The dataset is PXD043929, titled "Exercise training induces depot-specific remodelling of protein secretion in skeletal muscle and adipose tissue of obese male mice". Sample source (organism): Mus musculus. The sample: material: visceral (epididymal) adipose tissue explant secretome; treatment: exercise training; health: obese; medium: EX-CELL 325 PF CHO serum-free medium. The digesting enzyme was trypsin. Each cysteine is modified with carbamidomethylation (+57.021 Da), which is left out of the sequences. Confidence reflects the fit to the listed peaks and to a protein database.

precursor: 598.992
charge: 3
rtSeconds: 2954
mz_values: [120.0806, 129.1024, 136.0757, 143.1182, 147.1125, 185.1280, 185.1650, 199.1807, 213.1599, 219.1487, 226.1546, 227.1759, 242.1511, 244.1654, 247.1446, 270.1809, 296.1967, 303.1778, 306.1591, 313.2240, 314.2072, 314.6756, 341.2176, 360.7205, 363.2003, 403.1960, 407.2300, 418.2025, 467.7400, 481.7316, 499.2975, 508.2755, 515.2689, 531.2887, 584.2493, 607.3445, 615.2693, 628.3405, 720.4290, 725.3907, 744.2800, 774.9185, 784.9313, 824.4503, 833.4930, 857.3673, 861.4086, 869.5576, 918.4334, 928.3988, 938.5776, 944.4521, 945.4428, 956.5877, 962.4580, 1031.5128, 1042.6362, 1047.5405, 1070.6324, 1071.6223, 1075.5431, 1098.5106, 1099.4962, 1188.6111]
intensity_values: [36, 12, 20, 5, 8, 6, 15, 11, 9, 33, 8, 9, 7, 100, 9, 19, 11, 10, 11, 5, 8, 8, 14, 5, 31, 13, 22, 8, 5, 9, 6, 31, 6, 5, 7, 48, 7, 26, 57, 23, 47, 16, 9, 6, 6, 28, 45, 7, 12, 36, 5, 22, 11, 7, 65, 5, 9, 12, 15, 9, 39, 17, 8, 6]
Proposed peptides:
- FVVRDEDTIIVTYPK (confident)
Modified residues: none; Calculated monoisotopic mass: 1793.9564 Da; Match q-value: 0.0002; Organism: Mus musculus; Observed mass: 1793.954 Da
Fragment matches: 147.1125 = y1, 244.1654 = y2, 407.2300 = y3, 508.2755 = y4, 607.3445 = y5, 720.4290 = y6, 360.7205 = y6²⁺, 725.3907 = y12²⁺, 774.9185 = y13²⁺, 824.4503 = y14²⁺, 247.1446 = b2, 861.4086 = b7, 962.4580 = b8, 481.7316 = b8²⁺, 1075.5431 = b9, 129.1024 = y1-H2O, 226.1546 = y2-H2O, 944.4521 = b8-H2O, 219.1487 = a2, 1047.5405 = a9, 185.1650 = internal IV-CO, 199.1807 = internal II-CO, 213.1599 = internal IV, 227.1759 = internal II, 296.1967 = internal IVT-H2O, 314.2072 = internal IVT, 120.0806 = immonium F, 136.0757 = immonium Y